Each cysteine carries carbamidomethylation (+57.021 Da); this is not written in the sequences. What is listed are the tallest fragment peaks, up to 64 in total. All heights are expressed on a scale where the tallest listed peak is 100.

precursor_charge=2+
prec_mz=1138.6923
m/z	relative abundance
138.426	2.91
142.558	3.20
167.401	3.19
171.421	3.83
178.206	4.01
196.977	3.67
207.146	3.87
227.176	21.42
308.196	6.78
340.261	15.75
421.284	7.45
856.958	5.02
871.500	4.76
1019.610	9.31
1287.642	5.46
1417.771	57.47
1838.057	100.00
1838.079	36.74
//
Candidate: LLLVPPLLPATEPAQPQLPLR - 0.90
Elemental formula: C108H182N26O27; Precursor mass error: +1.4 ppm; Share of listed intensity explained: 74%; Bond coverage: 5 of 20; From protein: non-specific serine/threonine protein kinase (LOC113508742, A0A7E5X328); Location: 1498-1518; Taxon: Trichoplusia ni; Precursor neutral mass: 2275.370 Da; Stretches of unproven order: P5-L8, P9-E12, P13-R21
Fragment ions:
y9 1019.610
y13 1417.771
y17 1838.057
b2 227.176
b3 340.261
internal PPL 308.196
internal PPLL 421.284

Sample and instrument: Organisms in this study: Spodoptera frugiperda and Trichoplusia ni. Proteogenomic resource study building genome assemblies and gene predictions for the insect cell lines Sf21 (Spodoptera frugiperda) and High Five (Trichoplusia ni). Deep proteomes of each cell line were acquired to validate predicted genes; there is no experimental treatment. Experimental condition: strain: High Five; material: cells; extract: tryptic peptides, high pH reversed-phase prefractionated; method: MaxQuant Andromeda peak list, HCD FTMS. Digest: trypsin. The peak lists were processed by MaxQuant, which moves fragments of known charge to their 1+ m/z.